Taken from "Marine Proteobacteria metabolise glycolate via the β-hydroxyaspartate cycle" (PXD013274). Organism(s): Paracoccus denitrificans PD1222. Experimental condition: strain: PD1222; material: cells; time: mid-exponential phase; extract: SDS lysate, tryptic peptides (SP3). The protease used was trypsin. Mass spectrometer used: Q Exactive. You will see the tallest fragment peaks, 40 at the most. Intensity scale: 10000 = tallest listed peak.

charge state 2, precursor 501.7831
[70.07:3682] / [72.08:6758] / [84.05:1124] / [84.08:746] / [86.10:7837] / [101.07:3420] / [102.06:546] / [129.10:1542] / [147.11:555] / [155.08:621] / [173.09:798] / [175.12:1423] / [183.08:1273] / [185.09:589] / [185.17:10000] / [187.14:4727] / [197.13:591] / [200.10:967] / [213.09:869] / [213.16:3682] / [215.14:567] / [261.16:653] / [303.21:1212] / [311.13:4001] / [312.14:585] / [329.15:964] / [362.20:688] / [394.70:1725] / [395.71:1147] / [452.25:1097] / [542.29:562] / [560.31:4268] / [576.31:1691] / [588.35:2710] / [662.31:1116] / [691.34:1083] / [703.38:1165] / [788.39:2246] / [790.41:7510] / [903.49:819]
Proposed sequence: VLSDGIDRK
Estimated confidence: 99%
Modified residues: none; Elemental formula: C42H75N13O15; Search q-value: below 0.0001; Organism: Paracoccus denitrificans; Precursor neutral mass: 1001.552 Da
Fragment annotation:
  72.08 immonium V
  84.08 immonium K-NH3
  86.10 immonium L/I
  129.10 y1-H2O
  147.11 y1
  185.17 a2
  213.16 b2
  303.21 y2
  395.71 y7++
  452.25 y8++
  588.35 y5
  703.38 y6
  790.41 y7
  903.49 y8